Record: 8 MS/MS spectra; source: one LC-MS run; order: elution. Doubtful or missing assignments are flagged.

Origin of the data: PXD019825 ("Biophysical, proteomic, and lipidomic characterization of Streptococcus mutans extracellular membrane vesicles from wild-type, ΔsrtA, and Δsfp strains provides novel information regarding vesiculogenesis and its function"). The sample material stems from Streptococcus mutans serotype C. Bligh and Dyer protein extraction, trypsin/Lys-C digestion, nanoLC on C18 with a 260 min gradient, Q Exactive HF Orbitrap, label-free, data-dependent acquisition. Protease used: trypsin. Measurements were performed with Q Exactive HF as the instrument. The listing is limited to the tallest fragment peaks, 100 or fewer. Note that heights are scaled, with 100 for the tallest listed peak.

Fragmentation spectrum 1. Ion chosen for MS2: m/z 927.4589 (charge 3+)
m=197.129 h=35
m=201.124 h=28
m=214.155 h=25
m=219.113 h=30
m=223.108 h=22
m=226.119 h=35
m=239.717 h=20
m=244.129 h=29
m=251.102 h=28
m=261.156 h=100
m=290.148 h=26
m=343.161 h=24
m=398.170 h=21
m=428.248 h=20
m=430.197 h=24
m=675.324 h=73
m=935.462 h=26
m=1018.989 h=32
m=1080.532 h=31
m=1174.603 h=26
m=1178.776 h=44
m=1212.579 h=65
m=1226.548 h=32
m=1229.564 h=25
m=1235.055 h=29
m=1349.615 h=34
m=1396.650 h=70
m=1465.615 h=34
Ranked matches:
1. ALKNGEIDINSFQHYNFLNNWNK via the M+1 peak: speculative
2. ALKN(+0.98)GEIDINSFQHYNFLNNWNK: speculative
The 1 Da shift has two readings: isotope or deamidation.
Observed mass: 2779.355 Da (M+1 peak)
Peak assignments for the first candidate:
y2: 261.16
y5: 675.32
y9: 1212.58
y10: 1349.62
y2-NH3: 244.13
y7: 935.46
internal DIN: 343.16

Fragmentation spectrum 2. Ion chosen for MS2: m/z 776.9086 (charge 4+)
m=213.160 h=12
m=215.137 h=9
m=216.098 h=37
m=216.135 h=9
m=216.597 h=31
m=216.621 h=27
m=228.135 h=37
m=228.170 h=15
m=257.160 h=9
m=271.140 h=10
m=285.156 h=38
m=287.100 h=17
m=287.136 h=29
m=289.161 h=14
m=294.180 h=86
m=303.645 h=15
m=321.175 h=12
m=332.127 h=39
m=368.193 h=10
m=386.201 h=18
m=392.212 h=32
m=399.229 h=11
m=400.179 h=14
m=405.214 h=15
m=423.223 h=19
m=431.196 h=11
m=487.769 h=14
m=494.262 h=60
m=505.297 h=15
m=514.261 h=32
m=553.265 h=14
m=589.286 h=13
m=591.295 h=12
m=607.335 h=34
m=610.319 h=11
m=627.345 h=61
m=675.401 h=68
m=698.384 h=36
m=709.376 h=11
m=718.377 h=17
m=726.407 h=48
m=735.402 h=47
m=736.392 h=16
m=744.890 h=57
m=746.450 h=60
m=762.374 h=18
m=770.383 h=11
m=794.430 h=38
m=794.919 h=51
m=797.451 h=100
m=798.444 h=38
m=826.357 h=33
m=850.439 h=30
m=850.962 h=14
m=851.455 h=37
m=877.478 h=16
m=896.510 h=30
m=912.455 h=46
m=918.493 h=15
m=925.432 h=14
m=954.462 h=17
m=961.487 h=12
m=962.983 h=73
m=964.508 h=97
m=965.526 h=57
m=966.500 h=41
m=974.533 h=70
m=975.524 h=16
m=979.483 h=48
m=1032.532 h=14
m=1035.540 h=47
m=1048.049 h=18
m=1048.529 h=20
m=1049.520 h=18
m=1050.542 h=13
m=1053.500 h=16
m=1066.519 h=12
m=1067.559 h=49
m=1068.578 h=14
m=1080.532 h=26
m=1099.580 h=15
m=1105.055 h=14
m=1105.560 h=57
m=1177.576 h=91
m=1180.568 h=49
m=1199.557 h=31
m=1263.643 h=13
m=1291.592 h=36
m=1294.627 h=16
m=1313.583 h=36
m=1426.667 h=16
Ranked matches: unidentified
Observed mass: 3103.605 Da

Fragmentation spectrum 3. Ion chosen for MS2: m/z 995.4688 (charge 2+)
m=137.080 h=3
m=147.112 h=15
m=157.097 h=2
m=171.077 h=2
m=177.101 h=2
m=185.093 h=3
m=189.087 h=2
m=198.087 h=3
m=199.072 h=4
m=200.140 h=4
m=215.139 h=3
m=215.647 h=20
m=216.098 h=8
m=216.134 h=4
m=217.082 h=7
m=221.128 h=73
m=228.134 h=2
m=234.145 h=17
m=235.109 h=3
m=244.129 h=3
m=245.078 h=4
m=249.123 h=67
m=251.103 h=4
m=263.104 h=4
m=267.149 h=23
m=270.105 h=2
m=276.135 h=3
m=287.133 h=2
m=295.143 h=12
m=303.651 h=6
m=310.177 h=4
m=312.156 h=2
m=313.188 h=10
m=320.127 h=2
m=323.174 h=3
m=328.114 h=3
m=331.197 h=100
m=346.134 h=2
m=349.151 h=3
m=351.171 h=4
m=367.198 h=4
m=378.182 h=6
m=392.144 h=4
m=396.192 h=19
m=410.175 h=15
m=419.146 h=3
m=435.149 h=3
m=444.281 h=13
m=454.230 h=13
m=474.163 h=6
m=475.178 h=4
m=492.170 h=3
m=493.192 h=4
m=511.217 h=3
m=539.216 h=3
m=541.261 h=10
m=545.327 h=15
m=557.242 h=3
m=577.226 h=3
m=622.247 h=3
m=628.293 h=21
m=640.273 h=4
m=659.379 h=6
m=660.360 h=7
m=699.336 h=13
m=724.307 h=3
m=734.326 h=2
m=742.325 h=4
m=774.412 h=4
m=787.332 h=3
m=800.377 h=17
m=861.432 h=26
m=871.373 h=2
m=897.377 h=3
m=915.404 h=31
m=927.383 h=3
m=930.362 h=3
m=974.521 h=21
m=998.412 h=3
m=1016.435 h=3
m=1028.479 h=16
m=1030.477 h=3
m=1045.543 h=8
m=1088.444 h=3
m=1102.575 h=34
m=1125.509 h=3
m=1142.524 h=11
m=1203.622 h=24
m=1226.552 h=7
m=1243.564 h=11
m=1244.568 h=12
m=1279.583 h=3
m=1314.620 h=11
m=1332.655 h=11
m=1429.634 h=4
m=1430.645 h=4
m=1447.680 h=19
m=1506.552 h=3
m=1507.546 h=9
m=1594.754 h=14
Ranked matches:
1. TFFFDETGALSNN(+0.98)TLPSK: fair
2. TFFFDETGALSN(+0.98)NTLPSK: speculative
The peaks do not settle the modification site.
Observed mass: 1988.923 Da
Peak assignments for the first candidate:
y3: 331.20
a2: 221.13
b2: 249.12
y11: 1102.58
y8: 861.43
y12: 1203.62
internal FF-CO: 267.15
y9: 974.52
b3: 396.19
y14: 1447.68
y2: 234.15
y5: 545.33
y1: 147.11
y15: 1594.75
y4: 444.28
internal FF: 295.14
y13: 1332.66
y3-H2O: 313.19
y10: 1045.54
internal N(+0.98)T: 217.08
y6: 660.36
b3-H2O: 378.18
y2-H2O: 216.13
internal FD: 263.10
internal FDET: 493.19
internal FDE: 392.14
internal DE: 245.08
y14-NH3: 1430.65
b5-H2O: 640.27
internal N(+0.98)T-H2O: 199.07
internal FFDE: 539.22
internal PS: 185.09
b9-H2O: 998.41
b6: 787.33
internal FD-CO: 235.11
b8-H2O: 927.38
b9: 1016.44
internal FFFD: 557.24
internal TL: 215.14
internal N(+0.98)T-CO: 189.09
internal PS-CO: 157.10

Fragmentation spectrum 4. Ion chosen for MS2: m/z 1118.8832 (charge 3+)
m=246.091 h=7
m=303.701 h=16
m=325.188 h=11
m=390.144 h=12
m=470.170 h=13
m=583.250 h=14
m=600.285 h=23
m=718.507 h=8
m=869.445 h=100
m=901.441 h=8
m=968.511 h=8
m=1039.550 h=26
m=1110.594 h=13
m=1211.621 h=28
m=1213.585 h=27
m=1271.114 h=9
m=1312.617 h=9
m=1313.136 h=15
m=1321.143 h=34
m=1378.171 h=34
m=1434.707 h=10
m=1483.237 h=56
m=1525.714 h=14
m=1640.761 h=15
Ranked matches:
1. SGMNPLITN(+0.98)SLVNRTDDNAETAAVPSYSFIR: fair
2. SGMNPLITNSLVN(+0.98)RTDDNAETAAVPSYSFIR: speculative
The peaks do not settle the modification site.
Observed mass: 3353.628 Da
Peak assignments for the first candidate:
y7: 869.45
y27²⁺: 1483.24
y25²⁺: 1378.17
y11: 1211.62
y22²⁺: 1213.59
y9: 1039.55
b6: 600.29
y24-NH3²⁺: 1313.14
y15: 1640.76
b6-NH3: 583.25
b29-NH3²⁺: 1525.71
y10: 1110.59
b5-NH3: 470.17
b4: 390.14
y26²⁺: 1434.71
y23²⁺: 1271.11
y24-H2O²⁺: 1312.62
y8: 968.51
internal MN: 246.09

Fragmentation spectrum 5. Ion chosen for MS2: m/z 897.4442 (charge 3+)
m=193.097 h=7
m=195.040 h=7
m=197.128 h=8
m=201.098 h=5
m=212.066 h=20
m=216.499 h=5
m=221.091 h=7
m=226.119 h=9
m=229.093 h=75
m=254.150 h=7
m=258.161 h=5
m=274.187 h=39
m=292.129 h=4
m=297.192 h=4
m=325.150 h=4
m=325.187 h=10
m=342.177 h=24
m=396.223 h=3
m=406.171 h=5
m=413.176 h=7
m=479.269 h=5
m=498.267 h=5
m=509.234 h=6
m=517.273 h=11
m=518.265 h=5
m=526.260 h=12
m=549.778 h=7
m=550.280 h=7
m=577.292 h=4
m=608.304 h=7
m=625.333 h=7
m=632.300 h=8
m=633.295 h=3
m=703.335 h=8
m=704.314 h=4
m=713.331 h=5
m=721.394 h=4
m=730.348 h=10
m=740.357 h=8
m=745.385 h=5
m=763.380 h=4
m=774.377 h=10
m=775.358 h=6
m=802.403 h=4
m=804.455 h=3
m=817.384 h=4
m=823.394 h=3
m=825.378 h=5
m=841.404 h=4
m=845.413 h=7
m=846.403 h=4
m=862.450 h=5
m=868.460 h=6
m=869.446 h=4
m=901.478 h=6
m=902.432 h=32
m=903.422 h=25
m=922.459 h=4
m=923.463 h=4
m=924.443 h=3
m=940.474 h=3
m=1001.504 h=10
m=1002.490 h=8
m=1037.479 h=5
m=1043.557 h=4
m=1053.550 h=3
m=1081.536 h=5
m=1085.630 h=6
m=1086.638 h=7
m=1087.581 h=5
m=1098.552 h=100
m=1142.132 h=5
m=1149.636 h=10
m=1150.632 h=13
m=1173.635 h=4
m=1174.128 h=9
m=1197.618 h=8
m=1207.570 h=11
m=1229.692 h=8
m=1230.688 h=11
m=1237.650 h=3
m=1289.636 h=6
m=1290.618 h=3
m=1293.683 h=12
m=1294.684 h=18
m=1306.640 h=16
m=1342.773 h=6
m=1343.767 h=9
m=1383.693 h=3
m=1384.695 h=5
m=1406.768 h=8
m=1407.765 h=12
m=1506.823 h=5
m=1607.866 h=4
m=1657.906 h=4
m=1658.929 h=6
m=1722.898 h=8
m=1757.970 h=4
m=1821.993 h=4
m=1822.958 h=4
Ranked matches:
1. GYANPQVSGYLGVWVPVGAAADQDVR via the M+1 peak: fair
Observed mass: 2689.311 Da (M+1 peak)
Peak assignments:
y11: 1098.55
y2: 274.19
y9: 902.43
b13: 1306.64
b12: 1207.57
y4: 517.27
y10: 1001.50
internal PQV: 325.19
y7: 774.38
b7: 730.35
y6: 703.34
y5: 632.30
y12: 1197.62
y11²⁺ 13C: 550.28
a2: 193.10
internal PVG: 254.15
y8: 845.41
y11²⁺: 549.78
b2: 221.09
b7-NH3: 713.33
y11-NH3: 1081.54
y13 13C: 1384.70
b10: 1037.48
b4: 406.17
b3: 292.13
b8: 817.38
y13: 1383.69
internal PVGAA: 396.22

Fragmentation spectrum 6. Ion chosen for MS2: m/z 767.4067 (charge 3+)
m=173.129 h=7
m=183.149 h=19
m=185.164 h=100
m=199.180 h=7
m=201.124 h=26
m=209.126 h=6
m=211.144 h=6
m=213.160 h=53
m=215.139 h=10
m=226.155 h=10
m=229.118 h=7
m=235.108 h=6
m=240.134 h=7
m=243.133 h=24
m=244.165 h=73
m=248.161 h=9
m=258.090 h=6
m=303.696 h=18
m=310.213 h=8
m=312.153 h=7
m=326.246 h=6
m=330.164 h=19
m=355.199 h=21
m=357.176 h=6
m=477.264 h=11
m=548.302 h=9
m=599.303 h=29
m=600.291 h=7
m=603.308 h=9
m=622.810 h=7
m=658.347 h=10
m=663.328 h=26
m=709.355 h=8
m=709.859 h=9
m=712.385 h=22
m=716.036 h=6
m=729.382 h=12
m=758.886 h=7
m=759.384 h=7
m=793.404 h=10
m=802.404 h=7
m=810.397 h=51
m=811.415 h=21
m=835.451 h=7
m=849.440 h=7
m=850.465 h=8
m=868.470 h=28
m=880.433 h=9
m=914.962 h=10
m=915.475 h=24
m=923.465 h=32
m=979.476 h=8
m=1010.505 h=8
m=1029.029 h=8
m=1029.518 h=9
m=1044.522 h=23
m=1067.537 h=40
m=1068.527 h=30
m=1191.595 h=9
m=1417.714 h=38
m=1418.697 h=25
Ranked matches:
1. VILESIEVPEPVIQLMVEPK plus a calcium ion in place of two protons (+37.947 Da), site not determined: tentative
Observed mass: 2299.198 Da
Peak assignments:
a2: 185.16
y2: 244.17
b2: 213.16
y12: 1417.71
y16²⁺: 923.47
y18²⁺: 1044.52
y3-H2O: 355.20
internal LES: 330.16
y16-NH3²⁺: 914.96
y2-H2O: 226.16
y5: 603.31
y12²⁺ 13C: 709.86
y12²⁺: 709.36
y17-NH3²⁺: 979.48
internal PVI: 310.21
internal LES-H2O: 312.15
y13²⁺ 13C: 759.38
y13²⁺: 758.89
b3: 326.25

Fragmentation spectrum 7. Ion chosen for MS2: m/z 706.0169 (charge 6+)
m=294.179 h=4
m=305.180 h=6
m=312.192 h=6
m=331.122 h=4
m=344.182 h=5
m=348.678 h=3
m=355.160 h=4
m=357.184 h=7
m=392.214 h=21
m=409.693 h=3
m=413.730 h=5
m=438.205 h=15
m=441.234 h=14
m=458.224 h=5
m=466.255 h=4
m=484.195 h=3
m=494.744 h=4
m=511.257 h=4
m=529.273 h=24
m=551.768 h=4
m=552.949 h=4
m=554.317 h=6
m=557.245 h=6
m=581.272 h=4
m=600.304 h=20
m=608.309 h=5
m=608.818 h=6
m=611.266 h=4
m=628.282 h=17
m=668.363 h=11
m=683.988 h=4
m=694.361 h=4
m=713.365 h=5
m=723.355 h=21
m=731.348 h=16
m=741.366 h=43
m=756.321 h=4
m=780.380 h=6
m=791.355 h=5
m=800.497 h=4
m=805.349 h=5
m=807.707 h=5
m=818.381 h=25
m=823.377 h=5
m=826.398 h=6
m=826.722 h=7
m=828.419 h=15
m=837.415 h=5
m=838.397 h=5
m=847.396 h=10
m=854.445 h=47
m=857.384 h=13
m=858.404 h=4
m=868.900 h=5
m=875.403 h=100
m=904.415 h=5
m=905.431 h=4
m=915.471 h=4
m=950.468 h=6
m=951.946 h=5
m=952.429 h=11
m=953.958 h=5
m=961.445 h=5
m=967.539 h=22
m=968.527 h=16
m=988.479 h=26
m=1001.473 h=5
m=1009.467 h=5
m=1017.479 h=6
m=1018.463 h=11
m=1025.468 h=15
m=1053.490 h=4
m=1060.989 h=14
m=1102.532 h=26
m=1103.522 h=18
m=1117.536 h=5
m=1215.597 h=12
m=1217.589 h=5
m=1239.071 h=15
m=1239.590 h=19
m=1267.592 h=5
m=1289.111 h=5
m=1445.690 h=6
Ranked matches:
1. FGNTHALILFETPQEALEAIEGGVPITELNIGSMAHSTGK, carrying a calcium ion in place of two protons (+37.947 Da) at an undetermined site: good
Observed mass: 4230.058 Da
Peak assignments:
y9: 875.40
b8: 854.45
b7: 741.37
y11: 1102.53
y10: 988.48
y8: 818.38
y5: 529.27
b9: 967.54
y14²⁺: 723.36
y4: 392.21
y6: 600.30
b6: 628.28
y7: 731.35
b18²⁺: 1025.47
y9²⁺: 438.21
b23²⁺: 1239.07
y16²⁺: 828.42
internal PITE: 441.23
b19²⁺: 1060.99
y9-H2O: 857.38
y12: 1215.60
internal PITELN: 668.36
y3: 305.18
b5: 557.25
y28³⁺: 950.47
y14: 1445.69
internal PITEL: 554.32
internal PIT: 312.19
internal ITE: 344.18
internal TELN: 458.22
b20²⁺: 1117.54
y12²⁺: 608.31
b8-NH3: 837.42
b15²⁺: 868.90
b16²⁺: 904.42
b17-H2O²⁺: 951.95
y11²⁺: 551.77
internal PIT-H2O: 294.18
y5-H2O: 511.26
internal PQE: 355.16
y10²⁺: 494.74
b6-NH3: 611.27
y8²⁺: 409.69

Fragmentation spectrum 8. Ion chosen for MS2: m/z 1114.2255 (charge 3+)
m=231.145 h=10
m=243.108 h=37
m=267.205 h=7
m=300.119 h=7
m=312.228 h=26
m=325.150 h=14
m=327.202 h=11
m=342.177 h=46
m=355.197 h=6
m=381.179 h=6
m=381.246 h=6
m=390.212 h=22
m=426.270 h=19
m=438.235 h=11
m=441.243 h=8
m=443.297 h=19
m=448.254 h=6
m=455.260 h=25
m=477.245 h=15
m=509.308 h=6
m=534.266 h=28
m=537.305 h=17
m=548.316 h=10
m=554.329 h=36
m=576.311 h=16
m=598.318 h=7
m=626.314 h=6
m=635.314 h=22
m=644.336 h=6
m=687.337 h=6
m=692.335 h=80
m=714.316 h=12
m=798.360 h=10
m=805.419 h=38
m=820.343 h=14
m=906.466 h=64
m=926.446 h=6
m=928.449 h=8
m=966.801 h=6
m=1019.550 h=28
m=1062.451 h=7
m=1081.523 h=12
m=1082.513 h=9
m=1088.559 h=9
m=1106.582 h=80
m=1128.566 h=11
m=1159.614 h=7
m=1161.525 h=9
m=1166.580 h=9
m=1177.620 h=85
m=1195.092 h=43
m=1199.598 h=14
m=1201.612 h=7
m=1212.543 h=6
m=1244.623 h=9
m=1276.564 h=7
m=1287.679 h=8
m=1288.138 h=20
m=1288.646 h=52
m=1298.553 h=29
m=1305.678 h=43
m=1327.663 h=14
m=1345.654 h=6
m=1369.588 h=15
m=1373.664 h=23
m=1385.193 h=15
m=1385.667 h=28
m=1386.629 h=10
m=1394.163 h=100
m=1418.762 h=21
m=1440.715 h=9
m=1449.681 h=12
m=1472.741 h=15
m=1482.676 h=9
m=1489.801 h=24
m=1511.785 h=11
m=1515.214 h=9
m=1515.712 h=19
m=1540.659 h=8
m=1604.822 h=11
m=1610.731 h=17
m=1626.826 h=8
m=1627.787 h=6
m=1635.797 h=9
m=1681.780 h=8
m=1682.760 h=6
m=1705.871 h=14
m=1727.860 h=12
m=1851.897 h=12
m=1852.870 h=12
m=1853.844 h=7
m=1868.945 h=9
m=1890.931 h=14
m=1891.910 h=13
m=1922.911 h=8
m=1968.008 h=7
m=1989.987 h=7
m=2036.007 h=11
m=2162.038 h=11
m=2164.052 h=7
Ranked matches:
1. VLVNQPDSVGGIGDVYTDALQASLTLGTGSWGK and a sodium ion in place of a proton (+21.982 Da), position not fixed by the fragments: good
Observed mass: 3339.655 Da
Peak assignments:
y28²⁺: 1394.16
y12: 1177.62
y7: 692.34
y11: 1106.58
y9: 906.47
y13-NH3: 1288.65
internal VNQ: 342.18
y13: 1305.68
y24²⁺: 1195.09
y8: 805.42
internal NQ: 243.11
b5: 554.33
y10: 1019.55
y28-NH3²⁺: 1385.67
y5: 534.27
b3: 312.23
internal LVNQ: 455.26
y15: 1489.80
b14: 1373.66
y6: 635.31
y3: 390.21
y14: 1418.76
y26²⁺: 1288.14
y30²⁺ 13C: 1515.71
b4: 426.27
b5-NH3: 537.31
b15: 1472.74
y4: 477.25
y17: 1705.87
y29-NH3²⁺: 1449.68
y21²⁺: 1081.52
y21: 2162.04
b20: 2036.01
y16: 1604.82
internal LVN: 327.20
y30²⁺: 1515.21
b16: 1635.80
y25²⁺: 1244.62
y18: 1868.95
y23²⁺: 1166.58
b19: 1922.91
y13-H2O: 1287.68
internal PDS: 300.12
y19: 1968.01
b21: 2164.05
y12-H2O: 1159.61
y27²⁺: 1345.65
y13-H2O²⁺: 644.34